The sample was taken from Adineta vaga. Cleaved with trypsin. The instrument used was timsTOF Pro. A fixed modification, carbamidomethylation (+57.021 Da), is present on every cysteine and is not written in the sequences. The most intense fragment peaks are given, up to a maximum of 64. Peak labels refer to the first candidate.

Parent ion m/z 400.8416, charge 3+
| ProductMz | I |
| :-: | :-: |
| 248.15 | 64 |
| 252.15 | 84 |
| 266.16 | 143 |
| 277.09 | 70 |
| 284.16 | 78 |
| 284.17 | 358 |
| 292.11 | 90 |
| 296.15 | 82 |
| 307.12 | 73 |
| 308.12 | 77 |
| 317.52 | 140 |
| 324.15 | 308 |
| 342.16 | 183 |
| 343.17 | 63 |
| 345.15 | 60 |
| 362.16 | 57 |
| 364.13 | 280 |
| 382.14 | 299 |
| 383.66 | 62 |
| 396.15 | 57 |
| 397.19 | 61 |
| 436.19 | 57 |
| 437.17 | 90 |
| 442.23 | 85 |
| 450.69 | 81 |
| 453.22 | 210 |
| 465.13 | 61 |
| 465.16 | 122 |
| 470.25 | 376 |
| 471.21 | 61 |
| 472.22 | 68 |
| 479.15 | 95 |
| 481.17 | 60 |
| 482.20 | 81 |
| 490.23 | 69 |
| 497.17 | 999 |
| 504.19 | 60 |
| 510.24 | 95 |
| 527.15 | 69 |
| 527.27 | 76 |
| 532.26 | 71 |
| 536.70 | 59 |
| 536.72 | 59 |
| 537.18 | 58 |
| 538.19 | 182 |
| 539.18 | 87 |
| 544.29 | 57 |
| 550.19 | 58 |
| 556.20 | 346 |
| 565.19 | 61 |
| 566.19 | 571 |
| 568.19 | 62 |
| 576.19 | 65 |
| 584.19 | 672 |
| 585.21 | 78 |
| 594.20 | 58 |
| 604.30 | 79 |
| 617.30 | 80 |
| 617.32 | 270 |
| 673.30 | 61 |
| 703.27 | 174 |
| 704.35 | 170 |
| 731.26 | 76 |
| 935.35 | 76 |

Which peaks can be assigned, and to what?
284.17 -> y2 +HK | 470.25 -> y3 +W | 617.32 -> y4 +F | 704.35 -> y5 +S | 382.14 -> b3 +HED | 497.17 -> b4 +D | 584.19 -> b5 +S | 731.26 -> b6 +F | 266.16 -> y2-18 | 453.22 -> y3-17 | 364.13 -> b3-18 | 479.15 -> b4-18 | 566.19 -> b5-18 | 556.20 -> a5 | 703.27 -> a6 | 296.15 -> WH-28 internal | 324.15 -> WH internal | 465.16 -> DDSF internal

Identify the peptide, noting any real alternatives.
HEDDSFWHK
Chance of being right: 0.99

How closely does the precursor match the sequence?
A theoretical m/z of 400.8405 puts the error at +2.8 ppm.